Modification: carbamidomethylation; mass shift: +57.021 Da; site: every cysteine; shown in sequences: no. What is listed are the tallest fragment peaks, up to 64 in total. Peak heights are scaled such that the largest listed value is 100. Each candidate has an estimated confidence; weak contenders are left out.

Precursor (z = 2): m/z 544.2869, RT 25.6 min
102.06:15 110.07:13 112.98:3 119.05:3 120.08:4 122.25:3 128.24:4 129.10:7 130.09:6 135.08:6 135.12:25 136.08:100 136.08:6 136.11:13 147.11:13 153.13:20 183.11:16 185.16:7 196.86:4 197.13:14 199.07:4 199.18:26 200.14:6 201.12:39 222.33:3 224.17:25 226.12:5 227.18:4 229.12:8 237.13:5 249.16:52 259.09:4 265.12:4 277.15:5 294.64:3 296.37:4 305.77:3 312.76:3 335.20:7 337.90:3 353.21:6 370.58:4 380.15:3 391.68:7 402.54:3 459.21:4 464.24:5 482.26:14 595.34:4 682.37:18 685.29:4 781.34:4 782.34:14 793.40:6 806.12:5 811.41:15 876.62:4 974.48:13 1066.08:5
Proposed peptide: IYESIEEAK[+6.0201]
Match probability: 99%
Precursor mass error: +4.8 ppm
Bonds covered: 8 of 8
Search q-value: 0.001
Source protein: Rho-associated protein kinase 2 (Rock2, P70336)
Organism: Mus musculus
Neutral mass: 1086.559 Da
Order taken from the database: none
Ion assignments:
| m/z | ion |
|---|---|
| 153.13 | y1 |
| 224.17 | y2 |
| 353.21 | y3 |
| 482.26 | y4 |
| 595.34 | y5 |
| 682.37 | y6 |
| 811.41 | y7 |
| 974.48 | y8 |
| 277.15 | b2 |
| 135.12 | y1-H2O |
| 136.11 | y1-NH3 |
| 335.20 | y3-H2O |
| 464.24 | y4-H2O |
| 793.40 | y7-H2O |
| 249.16 | a2 |
| 183.11 | internal-SI-H2O |
| 201.12 | internal-SI |
| 259.09 | internal-EE |
| 380.15 | internal-YES |
| 459.21 | internal-ESIE |
| 102.06 | immonium E |
| 136.08 | immonium Y |

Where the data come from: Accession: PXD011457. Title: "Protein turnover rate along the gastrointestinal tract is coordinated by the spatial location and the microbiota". The sample analysed here came from Mus musculus. The digesting enzyme was trypsin. The method of fragmentation was HCD.